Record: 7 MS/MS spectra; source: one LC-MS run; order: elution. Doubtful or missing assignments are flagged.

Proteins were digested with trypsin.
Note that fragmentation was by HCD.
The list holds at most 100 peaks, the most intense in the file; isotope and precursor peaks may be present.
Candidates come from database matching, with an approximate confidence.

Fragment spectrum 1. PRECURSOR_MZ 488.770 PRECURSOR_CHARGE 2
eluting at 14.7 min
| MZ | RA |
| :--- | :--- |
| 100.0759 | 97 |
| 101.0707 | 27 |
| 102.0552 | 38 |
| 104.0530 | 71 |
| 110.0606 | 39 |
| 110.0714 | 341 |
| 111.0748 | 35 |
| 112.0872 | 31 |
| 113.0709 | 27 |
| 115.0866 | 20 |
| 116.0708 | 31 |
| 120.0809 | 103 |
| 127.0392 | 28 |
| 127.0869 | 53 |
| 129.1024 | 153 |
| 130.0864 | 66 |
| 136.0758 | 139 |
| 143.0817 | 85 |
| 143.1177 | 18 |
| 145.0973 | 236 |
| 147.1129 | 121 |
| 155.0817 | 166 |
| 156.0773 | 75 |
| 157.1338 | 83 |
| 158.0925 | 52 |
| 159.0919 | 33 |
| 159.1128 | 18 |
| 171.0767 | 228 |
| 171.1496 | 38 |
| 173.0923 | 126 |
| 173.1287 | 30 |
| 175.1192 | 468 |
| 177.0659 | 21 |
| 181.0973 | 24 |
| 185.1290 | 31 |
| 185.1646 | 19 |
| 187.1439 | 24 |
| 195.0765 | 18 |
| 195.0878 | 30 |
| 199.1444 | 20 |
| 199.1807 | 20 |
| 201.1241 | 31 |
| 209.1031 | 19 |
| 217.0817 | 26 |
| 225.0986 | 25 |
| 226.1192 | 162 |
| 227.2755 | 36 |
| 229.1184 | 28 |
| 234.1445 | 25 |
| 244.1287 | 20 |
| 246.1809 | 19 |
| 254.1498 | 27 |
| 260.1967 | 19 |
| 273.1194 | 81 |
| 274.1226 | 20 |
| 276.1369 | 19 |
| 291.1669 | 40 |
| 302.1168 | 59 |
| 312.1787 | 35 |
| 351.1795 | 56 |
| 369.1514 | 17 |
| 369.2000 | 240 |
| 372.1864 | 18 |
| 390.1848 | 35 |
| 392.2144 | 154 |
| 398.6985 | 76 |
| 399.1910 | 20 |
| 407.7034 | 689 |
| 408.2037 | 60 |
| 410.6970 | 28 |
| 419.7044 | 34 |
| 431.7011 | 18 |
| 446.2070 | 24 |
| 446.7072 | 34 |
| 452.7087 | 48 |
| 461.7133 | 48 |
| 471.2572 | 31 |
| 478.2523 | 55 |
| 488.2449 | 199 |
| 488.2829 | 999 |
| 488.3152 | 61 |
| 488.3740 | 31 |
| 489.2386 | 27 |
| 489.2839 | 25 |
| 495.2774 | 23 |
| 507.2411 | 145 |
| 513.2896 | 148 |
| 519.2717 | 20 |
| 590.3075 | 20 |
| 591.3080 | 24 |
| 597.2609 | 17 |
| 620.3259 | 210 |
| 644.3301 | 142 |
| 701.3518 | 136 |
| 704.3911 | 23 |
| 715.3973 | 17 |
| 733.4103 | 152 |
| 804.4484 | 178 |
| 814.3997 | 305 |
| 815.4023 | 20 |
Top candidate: ATALIDTGSK
Match confidence: 99%
Chemical formula: C41H73N11O16
Calculated monoisotopic mass: 975.5237 Da
Intensity explained: 23%
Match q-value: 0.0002
Residues whose order the peaks leave open: A1-T2
Peak identities:
y1	147.1129
y2	234.1445
y3	291.1669
y4	392.2144
y5	507.2411
y6	620.3259
y7	733.4103
y8	804.4484
b2	173.0923
b3	244.1287
y1-18	129.1024
y1-17	130.0864
y7-18	715.3973
b2-18	155.0817
b3-18	226.1192
a2	145.0973

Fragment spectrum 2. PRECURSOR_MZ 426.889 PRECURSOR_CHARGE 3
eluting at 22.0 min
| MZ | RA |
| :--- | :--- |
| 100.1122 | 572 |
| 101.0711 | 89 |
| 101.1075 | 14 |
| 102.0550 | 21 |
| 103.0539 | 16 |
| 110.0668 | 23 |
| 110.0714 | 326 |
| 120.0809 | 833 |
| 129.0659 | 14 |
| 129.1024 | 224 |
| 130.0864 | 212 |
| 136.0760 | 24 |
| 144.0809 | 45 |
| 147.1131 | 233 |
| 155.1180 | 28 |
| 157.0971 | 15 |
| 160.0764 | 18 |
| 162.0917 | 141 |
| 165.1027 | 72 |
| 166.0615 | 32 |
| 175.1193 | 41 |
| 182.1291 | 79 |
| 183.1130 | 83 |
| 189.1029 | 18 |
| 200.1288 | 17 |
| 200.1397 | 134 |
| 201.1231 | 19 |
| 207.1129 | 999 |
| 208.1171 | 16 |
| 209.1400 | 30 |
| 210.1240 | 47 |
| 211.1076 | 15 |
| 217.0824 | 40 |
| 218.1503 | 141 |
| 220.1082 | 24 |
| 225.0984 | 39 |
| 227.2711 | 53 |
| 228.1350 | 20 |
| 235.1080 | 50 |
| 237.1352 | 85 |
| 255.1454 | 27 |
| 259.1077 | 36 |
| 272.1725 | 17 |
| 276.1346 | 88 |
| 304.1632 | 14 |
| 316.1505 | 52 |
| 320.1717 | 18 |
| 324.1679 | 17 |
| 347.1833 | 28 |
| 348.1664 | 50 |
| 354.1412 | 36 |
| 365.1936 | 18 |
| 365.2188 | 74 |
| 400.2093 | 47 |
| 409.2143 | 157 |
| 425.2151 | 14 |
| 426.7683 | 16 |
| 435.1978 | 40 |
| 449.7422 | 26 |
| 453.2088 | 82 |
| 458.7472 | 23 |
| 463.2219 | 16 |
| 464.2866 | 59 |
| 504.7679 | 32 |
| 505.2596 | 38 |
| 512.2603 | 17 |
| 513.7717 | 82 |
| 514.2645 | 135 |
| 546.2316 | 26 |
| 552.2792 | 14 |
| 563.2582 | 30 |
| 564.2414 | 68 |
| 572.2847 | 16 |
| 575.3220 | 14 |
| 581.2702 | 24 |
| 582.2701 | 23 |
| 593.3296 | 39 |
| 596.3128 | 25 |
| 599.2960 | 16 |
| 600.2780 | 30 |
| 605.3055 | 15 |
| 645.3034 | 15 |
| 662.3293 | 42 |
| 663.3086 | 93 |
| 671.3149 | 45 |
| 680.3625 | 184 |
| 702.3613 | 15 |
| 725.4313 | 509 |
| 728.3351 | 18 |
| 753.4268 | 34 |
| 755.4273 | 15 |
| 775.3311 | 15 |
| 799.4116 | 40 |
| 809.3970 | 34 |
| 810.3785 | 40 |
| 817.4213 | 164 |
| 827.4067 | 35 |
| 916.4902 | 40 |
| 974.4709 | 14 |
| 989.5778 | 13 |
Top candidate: SFQVHSEVFAK
Match confidence: 99%
Chemical formula: C59H87N15O17
Calculated monoisotopic mass: 1277.6404 Da
Intensity explained: 64%
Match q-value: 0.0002
Residues whose order the peaks leave open: none
Peak identities:
y1	147.1131
y2	218.1503
y3	365.2188
y3(2+)	183.1130
y4	464.2866
y5	593.3296
y6	680.3625
y7	817.4213
y7(2+)	409.2143
y8	916.4902
y8(2+)	458.7472
y10(2+)	596.3128
b2	235.1080
b5	599.2960
y1-18	129.1024
y1-17	130.0864
y2-18	200.1397
y2-17	201.1231
y5-18	575.3220
y7-18	799.4116
y7-18(2+)	400.2093
y8-18(2+)	449.7422
y9-18(2+)	513.7717
y9-17(2+)	514.2645
a2	207.1129
int. VH-28	209.1400
int. SE	217.0824
int. HS	225.0984
int. QV	228.1350
int. VH	237.1352
int. FQ	276.1346
int. SEV	316.1505
int. VHS	324.1679
int. HSE	354.1412
int. QVH	365.1936
int. VHSE	453.2088
int. SEVF	463.2219
int. FQVH	512.2603
Q immonium	101.0711
K immonium	101.1075
E immonium	102.0550
H immonium	110.0714
F immonium	120.0809
a2 M+1	208.1171

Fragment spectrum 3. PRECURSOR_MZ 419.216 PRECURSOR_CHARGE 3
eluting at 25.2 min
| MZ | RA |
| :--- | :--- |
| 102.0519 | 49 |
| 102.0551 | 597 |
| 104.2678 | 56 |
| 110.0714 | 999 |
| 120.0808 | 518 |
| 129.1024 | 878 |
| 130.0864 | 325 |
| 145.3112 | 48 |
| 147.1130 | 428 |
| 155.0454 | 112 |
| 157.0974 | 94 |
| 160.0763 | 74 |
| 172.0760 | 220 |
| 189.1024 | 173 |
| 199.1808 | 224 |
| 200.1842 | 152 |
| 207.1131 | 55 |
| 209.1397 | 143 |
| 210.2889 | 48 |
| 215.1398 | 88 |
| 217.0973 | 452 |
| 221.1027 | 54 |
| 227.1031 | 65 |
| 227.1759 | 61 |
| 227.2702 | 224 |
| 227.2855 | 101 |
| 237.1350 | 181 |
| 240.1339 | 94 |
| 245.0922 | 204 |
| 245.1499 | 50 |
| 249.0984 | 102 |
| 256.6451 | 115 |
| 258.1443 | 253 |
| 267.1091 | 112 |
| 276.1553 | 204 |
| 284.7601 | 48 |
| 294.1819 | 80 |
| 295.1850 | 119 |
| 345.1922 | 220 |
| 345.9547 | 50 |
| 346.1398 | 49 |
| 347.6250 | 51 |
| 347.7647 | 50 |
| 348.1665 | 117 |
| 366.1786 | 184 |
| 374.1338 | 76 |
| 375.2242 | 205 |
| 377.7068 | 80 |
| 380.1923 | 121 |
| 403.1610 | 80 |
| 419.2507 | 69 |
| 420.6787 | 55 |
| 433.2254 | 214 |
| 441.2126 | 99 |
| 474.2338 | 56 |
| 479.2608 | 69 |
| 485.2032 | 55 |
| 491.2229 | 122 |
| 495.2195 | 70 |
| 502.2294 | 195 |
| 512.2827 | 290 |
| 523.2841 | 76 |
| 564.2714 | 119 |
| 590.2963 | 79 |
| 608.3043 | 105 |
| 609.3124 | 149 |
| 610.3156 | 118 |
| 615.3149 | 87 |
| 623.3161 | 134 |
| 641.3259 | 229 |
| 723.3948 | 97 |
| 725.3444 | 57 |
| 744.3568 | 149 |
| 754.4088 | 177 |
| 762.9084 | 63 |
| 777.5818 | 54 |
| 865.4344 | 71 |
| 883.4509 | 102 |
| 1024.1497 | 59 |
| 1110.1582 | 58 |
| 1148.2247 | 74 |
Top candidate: GVSFE[Dehydrated]IEHVEK
Match confidence: 50%
Alternatives: GVS[Dehydrated]FEIEHVEK, probability 35%
Peak identities, taking the likeliest candidate:
y1	147.1130
y2	276.1553
y3	375.2242
y4	512.2827
y4(2+)	256.6451
y5	641.3259
y6	754.4088
y6(2+)	377.7068
y7	865.4344
y7(2+)	433.2254
b2	157.0974
b5	502.2294
b6	615.3149
b7	744.3568
b8(2+)	441.2126
y1-17	130.0864
y2-18	258.1443
y5-18	623.3161
a2	129.1024
a5	474.2338
int. HV-28	209.1397
int. HV	237.1350
int. EH-18	249.0984
int. EH	267.1091
int. SFE[Dehydrated]	346.1398
int. EHV-18	348.1665
int. EHV	366.1786
int. IEH	380.1923
int. IEHV	479.2608
int. E[Dehydrated]IEH	491.2229
int. EHVE	495.2195
E immonium	102.0551
H immonium	110.0714
F immonium	120.0808

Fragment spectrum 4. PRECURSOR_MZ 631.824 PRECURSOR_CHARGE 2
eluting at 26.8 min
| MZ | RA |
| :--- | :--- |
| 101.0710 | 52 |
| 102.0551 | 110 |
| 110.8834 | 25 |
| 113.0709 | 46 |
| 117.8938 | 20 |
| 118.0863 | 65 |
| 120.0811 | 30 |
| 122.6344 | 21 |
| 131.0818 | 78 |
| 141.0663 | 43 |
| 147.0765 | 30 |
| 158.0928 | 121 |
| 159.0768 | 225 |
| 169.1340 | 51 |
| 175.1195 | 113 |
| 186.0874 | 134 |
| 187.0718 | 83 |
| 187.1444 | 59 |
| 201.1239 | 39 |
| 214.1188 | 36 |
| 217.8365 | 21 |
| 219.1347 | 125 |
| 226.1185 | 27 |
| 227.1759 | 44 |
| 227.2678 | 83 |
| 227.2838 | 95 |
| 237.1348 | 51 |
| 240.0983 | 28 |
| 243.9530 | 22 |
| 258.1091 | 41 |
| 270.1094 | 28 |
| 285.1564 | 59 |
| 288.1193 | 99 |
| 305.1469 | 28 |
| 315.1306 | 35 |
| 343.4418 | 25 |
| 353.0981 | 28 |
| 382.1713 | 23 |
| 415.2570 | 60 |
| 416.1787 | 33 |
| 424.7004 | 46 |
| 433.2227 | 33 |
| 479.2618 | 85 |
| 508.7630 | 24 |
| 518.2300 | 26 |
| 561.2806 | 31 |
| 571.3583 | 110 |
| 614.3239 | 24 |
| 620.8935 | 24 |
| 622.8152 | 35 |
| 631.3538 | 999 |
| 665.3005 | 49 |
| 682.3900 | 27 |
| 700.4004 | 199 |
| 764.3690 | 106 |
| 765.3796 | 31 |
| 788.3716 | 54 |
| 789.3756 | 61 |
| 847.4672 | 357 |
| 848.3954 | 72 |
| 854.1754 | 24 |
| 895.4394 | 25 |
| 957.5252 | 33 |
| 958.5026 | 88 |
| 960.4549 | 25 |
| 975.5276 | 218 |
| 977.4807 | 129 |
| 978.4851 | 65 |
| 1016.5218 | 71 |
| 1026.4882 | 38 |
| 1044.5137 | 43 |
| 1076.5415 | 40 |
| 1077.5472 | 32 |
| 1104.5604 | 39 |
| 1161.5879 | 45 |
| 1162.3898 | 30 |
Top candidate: TGEQFERPVTV
Match confidence: 99%
Chemical formula: C55H87N15O19
Calculated monoisotopic mass: 1261.6303 Da
Intensity explained: 48%
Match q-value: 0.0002
Residues whose order the peaks leave open: P8-V9
Peak identities:
y1	118.0863
y2	219.1347
y4	415.2570
y5	571.3583
y6	700.4004
y7	847.4672
y8	975.5276
y9	1104.5604
y10	1161.5879
b2	159.0768
b3	288.1193
b4	416.1787
b7	848.3954
b7(2+)	424.7004
b9	1044.5137
y2-18	201.1239
y6-18	682.3900
y8-18	957.5252
y8-17	958.5026
y8-18(2+)	479.2618
b2-18	141.0663
b3-18	270.1094
a2	131.0818
a9	1016.5218
precursor-18(2+)	622.8152
int. GE	187.0718
int. EQ-18	240.0983
int. EQ	258.1091
int. GEQ	315.1306
int. FER	433.2227
int. QFER	561.2806
Q immonium	101.0710
E immonium	102.0551
F immonium	120.0811

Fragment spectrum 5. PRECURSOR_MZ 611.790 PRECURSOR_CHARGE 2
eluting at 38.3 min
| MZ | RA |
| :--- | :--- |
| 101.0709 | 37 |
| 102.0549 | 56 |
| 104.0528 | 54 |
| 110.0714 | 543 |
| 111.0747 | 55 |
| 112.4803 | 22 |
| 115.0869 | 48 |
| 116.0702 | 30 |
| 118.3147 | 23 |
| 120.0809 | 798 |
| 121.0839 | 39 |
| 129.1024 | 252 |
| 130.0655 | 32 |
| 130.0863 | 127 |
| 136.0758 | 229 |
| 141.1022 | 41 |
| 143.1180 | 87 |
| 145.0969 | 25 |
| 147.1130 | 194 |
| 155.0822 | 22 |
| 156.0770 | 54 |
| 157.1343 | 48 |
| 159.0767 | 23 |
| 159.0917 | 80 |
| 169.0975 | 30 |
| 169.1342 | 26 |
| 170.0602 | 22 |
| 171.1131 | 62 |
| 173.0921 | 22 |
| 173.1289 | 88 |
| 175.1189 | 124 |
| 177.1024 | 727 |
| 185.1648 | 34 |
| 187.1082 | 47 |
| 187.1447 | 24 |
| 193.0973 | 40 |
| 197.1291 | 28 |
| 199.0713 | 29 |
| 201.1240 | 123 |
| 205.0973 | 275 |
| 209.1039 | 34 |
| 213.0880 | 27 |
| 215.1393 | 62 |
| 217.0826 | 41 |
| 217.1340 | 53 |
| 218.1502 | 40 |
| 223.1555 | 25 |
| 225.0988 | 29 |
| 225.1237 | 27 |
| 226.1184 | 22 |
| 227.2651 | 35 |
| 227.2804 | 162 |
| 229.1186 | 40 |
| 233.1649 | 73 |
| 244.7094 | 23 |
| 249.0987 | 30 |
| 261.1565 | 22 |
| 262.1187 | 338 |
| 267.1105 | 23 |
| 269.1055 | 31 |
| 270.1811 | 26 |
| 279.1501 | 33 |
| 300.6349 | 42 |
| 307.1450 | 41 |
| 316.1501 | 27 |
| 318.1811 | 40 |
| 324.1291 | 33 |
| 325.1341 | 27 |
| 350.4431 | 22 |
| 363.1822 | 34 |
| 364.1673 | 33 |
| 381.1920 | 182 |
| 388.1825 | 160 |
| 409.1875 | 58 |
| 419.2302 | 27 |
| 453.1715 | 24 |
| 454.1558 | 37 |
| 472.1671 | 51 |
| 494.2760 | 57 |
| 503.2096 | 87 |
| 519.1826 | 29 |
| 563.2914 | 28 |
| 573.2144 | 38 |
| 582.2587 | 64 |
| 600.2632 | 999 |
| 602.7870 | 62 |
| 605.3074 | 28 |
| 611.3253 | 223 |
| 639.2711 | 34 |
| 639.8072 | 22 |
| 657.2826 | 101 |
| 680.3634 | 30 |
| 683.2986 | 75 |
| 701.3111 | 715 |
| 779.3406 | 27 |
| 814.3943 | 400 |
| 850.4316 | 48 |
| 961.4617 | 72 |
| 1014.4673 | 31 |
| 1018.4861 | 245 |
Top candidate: GFGFITPDD[Dehydrated]GSK
Match confidence: 50%
Alternatives: GFGFITPDDGS[Dehydrated]K, probability 35%
Peak identities, taking the likeliest candidate:
y1	147.1130
y4	388.1825
y5	503.2096
y6	600.2632
y6(2+)	300.6349
y7	701.3111
y8	814.3943
y9	961.4617
y10	1018.4861
b2	205.0973
b3	262.1187
b4	409.1875
y1-18	129.1024
y1-17	130.0863
y7-18	683.2986
b6-18	605.3074
a2	177.1024
a4	381.1920
precursor-18(2+)	602.7870
int. IT-28	187.1447
int. IT-18	197.1291
int. PD	213.0880
int. IT	215.1393
int. GFI	318.1811
int. GFIT	419.2302
int. PDD[Dehydrated]GS	454.1558
F immonium	120.0809
F immonium M+1	121.0839

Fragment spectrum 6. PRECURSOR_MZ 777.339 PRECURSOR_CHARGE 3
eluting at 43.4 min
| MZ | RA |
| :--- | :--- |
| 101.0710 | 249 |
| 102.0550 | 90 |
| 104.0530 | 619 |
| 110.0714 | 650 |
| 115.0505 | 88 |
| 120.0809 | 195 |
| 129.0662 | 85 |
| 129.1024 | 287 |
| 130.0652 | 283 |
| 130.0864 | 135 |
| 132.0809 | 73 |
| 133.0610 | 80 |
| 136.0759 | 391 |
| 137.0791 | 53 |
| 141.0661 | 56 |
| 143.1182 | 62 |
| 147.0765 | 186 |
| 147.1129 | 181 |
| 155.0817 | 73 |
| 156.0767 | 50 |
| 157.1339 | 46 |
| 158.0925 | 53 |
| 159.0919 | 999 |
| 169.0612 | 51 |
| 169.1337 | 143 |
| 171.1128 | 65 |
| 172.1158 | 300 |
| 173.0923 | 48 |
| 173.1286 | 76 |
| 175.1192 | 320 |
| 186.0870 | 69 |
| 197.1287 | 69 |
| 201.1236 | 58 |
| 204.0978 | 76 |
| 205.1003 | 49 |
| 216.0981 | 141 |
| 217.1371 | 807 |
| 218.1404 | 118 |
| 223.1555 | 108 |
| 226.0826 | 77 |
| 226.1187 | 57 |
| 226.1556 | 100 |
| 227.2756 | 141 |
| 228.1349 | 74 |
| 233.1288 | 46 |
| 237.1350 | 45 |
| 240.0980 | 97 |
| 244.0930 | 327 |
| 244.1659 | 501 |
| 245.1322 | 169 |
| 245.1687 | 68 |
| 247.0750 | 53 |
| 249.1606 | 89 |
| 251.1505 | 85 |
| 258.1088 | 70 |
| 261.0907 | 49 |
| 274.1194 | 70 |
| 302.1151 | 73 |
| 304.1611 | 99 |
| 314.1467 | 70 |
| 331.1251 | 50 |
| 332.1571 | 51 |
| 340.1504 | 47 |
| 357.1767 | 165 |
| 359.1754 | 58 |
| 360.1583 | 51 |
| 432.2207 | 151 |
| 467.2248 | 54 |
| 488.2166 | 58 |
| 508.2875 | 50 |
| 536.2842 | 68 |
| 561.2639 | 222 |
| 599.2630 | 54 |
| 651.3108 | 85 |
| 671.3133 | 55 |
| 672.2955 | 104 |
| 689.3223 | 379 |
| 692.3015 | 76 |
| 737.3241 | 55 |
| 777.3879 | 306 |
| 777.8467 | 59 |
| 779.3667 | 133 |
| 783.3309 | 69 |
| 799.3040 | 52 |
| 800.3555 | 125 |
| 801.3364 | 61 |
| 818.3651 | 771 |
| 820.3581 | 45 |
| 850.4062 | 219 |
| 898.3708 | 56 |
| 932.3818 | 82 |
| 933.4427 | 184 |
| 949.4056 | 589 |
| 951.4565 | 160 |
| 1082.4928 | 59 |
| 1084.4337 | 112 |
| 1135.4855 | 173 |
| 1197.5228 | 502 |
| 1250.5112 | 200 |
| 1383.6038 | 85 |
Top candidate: unidentified

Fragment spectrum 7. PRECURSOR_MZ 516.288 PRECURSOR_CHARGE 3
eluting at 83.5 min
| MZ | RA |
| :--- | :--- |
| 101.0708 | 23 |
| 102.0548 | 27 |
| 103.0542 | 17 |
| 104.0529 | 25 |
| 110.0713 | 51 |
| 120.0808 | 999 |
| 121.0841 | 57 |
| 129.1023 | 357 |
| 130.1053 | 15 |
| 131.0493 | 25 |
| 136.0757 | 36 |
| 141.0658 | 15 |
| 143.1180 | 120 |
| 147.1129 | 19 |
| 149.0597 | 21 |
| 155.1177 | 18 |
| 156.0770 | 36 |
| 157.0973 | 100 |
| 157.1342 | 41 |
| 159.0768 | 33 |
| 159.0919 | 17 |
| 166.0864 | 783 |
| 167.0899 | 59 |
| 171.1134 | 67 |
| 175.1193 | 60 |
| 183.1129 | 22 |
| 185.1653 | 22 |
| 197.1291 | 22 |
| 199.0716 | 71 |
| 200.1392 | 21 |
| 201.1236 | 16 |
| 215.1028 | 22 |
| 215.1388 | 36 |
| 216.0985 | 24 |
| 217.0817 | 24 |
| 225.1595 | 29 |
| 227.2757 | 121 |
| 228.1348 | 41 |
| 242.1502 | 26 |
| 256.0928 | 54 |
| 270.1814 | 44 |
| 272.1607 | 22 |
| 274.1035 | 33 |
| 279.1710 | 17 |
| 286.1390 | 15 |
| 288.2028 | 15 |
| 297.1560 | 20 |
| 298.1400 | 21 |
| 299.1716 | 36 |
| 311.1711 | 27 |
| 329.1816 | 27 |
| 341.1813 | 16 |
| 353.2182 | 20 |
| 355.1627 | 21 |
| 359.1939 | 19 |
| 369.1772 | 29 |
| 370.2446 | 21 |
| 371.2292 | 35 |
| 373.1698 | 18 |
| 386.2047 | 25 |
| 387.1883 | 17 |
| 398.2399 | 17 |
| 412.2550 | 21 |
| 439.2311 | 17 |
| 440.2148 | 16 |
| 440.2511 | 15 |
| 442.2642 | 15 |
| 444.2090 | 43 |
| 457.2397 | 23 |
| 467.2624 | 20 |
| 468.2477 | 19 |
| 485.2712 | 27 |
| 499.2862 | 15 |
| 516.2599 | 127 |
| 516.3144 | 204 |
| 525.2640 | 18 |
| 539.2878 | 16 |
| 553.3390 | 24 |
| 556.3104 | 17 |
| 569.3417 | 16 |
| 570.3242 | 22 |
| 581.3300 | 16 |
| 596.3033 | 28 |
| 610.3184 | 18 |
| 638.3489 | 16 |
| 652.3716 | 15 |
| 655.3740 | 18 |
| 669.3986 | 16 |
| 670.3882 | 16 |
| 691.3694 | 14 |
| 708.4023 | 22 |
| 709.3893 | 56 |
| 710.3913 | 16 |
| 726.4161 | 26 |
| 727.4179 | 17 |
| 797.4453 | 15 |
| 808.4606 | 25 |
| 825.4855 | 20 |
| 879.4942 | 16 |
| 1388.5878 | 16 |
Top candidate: GVLTNLGAVAVDTGIF
Match confidence: 99%
Chemical formula: C70H115N17O22
Calculated monoisotopic mass: 1545.8403 Da
Intensity explained: 70%
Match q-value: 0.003
Residues whose order the peaks leave open: G1-V2, L6-G7, A10-G14
Peak identities:
y1	166.0864
y2	279.1710
b2	157.0973
b3	270.1814
b4	371.2292
b5	485.2712
b7	655.3740
b8	726.4161
b9	825.4855
b4-18	353.2182
b5-18	467.2624
b5-17	468.2477
b6-17	581.3300
b7-17	638.3489
b8-18	708.4023
b8-17	709.3893
b9-17	808.4606
b10-17	879.4942
a2	129.1023
int. TG-18	141.0658
int. LG-28	143.1180
int. TG	159.0768
int. LG	171.1134
int. LT-18	197.1291
int. DT-18	199.0716
int. NL-28	200.1392
int. VD	215.1028
int. LT	215.1388
int. TN	216.0985
int. DT	217.0817
int. NL	228.1348
int. LGA	242.1502
int. DTG-18	256.0928
int. TGI	272.1607
int. DTG	274.1035
int. AVD	286.1390
int. GAVA	299.1716
int. LTN-18	311.1711
int. LTN	329.1816
int. VDTG	373.1698
int. TNLG	386.2047
int. AVDT	387.1883
int. LTNL	442.2642
F immonium	120.0808
F immonium M+1	121.0841
a2 M+1	130.1053
y1 M+1	167.0899
b8-17 M+1	710.3913
b8 M+1	727.4179